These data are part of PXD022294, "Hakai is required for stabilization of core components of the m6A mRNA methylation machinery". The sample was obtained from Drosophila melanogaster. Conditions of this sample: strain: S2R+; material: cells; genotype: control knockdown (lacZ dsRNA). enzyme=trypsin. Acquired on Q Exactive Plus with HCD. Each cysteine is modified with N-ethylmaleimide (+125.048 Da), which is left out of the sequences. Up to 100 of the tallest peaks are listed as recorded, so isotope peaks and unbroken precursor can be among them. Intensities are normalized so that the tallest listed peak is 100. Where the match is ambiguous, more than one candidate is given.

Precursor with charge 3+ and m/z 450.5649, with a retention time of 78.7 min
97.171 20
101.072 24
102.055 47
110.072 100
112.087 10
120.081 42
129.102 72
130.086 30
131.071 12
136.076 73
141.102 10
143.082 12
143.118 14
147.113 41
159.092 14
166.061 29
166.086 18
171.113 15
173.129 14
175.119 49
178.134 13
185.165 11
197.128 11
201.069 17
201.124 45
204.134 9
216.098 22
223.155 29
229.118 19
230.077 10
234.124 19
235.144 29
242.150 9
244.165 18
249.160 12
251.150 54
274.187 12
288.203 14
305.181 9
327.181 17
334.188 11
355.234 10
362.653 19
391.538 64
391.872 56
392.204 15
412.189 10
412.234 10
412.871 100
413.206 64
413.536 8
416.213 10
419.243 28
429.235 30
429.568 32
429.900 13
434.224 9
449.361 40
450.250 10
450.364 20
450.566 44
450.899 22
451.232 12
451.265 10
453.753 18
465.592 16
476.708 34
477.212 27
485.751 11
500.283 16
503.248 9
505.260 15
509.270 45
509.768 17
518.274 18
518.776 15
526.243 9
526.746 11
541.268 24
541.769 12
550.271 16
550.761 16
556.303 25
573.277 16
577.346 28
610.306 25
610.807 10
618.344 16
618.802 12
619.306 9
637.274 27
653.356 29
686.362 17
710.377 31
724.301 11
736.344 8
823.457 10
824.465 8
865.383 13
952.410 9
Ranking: {"LHEM(ox)LGPHMLR": 0.99}
Modifications: oxidation on M4
Molecular formula: C58H96N18O15S2
Mass error: -1.1 ppm
Share of listed intensity explained: 40%
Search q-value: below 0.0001
Precursor neutral mass: 1348.673 Da
Identified fragments: 175.119 y1, 288.203 y2, 419.243 y3, 556.303 y4, 653.356 y5, 327.181 y5++, 710.377 y6, 823.457 y7, 412.234 y7++, 485.751 y8++, 550.271 y9++, 618.802 y10++, 412.871 y10+++, 251.150 b2, 453.753 y8-CH4SO++, 518.274 y9-CH4SO++, 541.268 y9-H2O++, 223.155 a2, 429.235 p-CH4SO+++, 450.566 p+++, 102.055 immonium E, 110.072 immonium H, 112.087 immonium R-NH3, 413.206 y10+++ iso1, 413.536 y10+++ iso2, 429.568 p-CH4SO+++ iso1, 429.900 p-CH4SO+++ iso2, 450.899 p+++ iso1, 451.232 p+++ iso2, 518.776 y9-CH4SO++ iso1, 541.769 y9-H2O++ iso1, 619.306 y10++ iso1, 824.465 y7 iso1